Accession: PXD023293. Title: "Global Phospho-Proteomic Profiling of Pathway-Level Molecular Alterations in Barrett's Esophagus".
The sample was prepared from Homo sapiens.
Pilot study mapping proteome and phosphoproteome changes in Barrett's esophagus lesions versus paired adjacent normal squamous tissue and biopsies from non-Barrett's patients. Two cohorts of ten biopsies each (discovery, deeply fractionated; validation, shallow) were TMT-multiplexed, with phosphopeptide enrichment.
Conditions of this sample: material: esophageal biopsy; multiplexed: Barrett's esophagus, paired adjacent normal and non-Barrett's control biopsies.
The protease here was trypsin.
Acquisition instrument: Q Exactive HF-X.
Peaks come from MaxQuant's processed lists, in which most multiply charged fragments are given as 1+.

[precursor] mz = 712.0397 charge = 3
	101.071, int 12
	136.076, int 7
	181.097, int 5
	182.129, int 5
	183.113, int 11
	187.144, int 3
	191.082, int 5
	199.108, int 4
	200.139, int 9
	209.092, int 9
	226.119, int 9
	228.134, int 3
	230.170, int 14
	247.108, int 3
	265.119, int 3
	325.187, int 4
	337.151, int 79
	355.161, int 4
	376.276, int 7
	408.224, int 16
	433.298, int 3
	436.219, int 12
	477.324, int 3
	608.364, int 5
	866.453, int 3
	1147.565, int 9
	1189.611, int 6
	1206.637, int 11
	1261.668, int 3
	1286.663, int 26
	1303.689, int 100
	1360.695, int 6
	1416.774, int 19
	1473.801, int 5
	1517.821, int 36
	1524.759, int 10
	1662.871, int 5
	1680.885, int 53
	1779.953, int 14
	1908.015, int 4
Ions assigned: y1 +K(+229.16) (376.276), y2 +T (477.324), y3 +M (608.364), y5 +EE (866.453), y8 +PSR (1206.637), y9 +P (1303.689), y10 +L (1416.774), y11 +T (1517.821), y12 +Y (1680.885), y13 +V (1779.953), y14 +Q (1908.015), b3 +EPQ (355.161), y8-NH3 (1189.611), y9-NH3 (1286.663), y12-H2O (1662.871), b2-H2O (209.092), b3-H2O (337.151), b4-H2O (436.219), a2 (199.108), QV-CO internal (200.139), PQ internal (226.119), QV internal (228.134), YT-H2O internal (247.108), YT internal (265.119), PQV internal (325.187), imm Q (101.071), imm Y (136.076), tag ion (230.170)
Proposed peptide: EPQVYTLPPSREEMTK(+229.16)
Confidence in the match: 0.99
Modifications: a TMT 6/10/11-plex tag on K16
Monoisotopic mass: 2133.0979 Da
Matched intensity: 85%
Bond coverage: 11 of 15
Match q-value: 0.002
Neutral mass: 2133.097 Da
Order not fixed by the main ion series: E1-P2, P9-R11